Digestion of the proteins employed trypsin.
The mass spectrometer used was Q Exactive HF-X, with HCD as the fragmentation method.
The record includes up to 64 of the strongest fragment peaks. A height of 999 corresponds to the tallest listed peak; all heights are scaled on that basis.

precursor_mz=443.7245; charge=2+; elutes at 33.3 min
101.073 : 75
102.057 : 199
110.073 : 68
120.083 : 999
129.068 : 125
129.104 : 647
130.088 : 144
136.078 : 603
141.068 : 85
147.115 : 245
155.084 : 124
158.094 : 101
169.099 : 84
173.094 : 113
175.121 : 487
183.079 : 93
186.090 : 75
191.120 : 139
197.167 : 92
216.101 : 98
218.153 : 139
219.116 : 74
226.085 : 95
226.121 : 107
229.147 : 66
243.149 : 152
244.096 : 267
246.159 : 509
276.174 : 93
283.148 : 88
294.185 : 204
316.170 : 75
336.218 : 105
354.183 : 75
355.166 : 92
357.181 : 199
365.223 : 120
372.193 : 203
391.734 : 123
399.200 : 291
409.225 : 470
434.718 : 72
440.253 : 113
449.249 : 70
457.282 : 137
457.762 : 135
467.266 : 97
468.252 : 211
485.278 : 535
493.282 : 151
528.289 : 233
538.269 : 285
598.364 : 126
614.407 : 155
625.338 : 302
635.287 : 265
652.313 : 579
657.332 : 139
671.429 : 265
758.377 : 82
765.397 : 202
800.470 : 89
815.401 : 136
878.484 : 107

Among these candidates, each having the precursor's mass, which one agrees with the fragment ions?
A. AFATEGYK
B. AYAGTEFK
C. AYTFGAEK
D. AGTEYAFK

The answer is D, AGTEYAFK. Matched b and y ions per candidate: 3 for A, 3 for B, 2 for C and 8 for D.

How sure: confident
Matched peaks:
101.07: a2
102.06: imm(E)
120.08: imm(F)
129.07: b2
129.10: y1-H2O
130.09: y1-NH3
136.08: imm(Y)
147.12: y1
276.17: y2-H2O
294.19: y2
365.22: y3
399.20: y7-H2O^2
434.72: precursor-H2O^2
528.29: y4
657.33: y5
758.38: y6
815.40: y7